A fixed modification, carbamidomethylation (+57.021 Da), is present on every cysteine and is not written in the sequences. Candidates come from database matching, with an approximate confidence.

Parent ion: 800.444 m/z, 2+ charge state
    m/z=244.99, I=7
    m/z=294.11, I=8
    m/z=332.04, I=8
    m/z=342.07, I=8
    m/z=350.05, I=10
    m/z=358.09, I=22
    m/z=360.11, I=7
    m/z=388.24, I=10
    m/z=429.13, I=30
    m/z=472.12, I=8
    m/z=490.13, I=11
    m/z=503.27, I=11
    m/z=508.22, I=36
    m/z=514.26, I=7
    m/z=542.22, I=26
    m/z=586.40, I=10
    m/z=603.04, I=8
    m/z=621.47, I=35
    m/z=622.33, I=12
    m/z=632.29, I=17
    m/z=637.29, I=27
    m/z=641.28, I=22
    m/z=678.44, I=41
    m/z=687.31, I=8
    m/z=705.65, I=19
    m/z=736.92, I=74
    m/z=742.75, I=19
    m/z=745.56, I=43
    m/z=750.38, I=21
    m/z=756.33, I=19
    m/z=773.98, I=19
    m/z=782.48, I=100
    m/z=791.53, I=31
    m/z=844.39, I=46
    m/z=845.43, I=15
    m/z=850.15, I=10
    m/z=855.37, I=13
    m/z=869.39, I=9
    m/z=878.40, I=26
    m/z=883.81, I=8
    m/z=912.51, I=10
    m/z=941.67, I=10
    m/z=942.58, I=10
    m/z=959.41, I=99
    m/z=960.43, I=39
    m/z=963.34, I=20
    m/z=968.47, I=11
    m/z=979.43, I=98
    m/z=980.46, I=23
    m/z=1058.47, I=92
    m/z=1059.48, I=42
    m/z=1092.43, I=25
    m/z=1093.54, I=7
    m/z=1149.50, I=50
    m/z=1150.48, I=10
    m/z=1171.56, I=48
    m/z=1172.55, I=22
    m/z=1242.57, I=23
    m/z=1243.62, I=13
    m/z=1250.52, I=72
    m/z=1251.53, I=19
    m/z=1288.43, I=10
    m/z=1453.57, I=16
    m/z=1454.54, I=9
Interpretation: DELALVDVLEDKLK
P(correct): 0.60
Next best: DELALVDVIEDKLK (0.40)
Ion assignments for the first candidate:
y3	388.24
y4	503.27
y5	632.29
y7	844.39
y8	959.41
y9	1058.47
y10	1171.56
y10++	586.40
y11	1242.57
y12++	678.44
y13++	742.75
b2	244.99
b3	358.09
b4	429.13
b5	542.22
b6	641.28
b7	756.33
b8	855.37
b9	968.47
b13	1453.57
a5	514.26
prec-H2O++	791.53
y7 iso1	845.43
y8 iso1	960.43
y9 iso1	1059.48
y10 iso1	1172.55
y11 iso1	1243.62
b13 iso1	1454.54

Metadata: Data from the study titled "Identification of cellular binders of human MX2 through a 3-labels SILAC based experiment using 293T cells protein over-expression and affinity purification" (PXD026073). The origin of the sample is Homo sapiens. Recorded for this sample: strain: 293T; material: cell lysate; extract: streptavidin affinity purification. The proteins had been digested by trypsin. Spectra from LTQ Orbitrap Velos. MS2 resolution: low (0.5 m/z tolerance).